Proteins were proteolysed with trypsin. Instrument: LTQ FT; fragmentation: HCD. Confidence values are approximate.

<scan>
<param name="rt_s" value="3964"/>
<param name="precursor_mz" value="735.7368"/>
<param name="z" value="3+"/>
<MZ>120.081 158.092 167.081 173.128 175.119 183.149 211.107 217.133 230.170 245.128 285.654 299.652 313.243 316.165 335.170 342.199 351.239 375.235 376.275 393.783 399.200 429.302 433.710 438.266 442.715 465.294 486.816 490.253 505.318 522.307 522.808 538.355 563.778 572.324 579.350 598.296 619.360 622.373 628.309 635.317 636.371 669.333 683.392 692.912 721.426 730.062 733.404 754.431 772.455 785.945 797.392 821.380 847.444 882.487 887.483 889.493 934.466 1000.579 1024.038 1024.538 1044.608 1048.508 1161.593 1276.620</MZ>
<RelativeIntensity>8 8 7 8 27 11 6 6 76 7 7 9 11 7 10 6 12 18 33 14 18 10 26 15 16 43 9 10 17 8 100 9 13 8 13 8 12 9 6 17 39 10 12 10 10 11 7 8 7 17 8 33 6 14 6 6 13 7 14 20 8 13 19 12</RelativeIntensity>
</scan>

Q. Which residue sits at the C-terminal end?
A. R (arginine).

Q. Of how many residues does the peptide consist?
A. 15 residues long.

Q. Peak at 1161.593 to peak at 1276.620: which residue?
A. With a residue mass of 115.027, aspartate (D) matches the gap of 115.027.

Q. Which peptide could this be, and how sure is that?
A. [+229.1629]-K[+229.1629]NLN[+0.9840]DLNLGEMESLR
How sure: highly likely, 95%

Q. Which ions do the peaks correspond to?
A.
522.808,b5^2
230.170,tag ion
465.294,b4^2
636.371,b7^2
821.380,y7
175.119,y1
1161.593,y10
375.235,y3
785.945,b10^2
635.317,y5
579.350,b6^2
934.466,y8
1048.508,y9
351.239,b2^2
1276.620,y11
730.062,precursor-NH3^3
692.912,b8^2
721.426,b9^2
158.092,y1-NH3
1044.608,b5

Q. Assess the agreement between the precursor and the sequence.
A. The theoretical m/z is 735.7365, which gives an error of +0.4 ppm.

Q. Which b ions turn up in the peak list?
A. b2, b4, b5, b6, b7, b8, b9 and b10.

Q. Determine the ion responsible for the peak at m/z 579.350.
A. What appears at m/z 579.350 is b6^2, namely the first 6 residues (KNLNDL), charge 2+.

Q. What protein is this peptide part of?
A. Hemocyanin type 1 (A0A7R6RYX0), residues 1277 to 1291.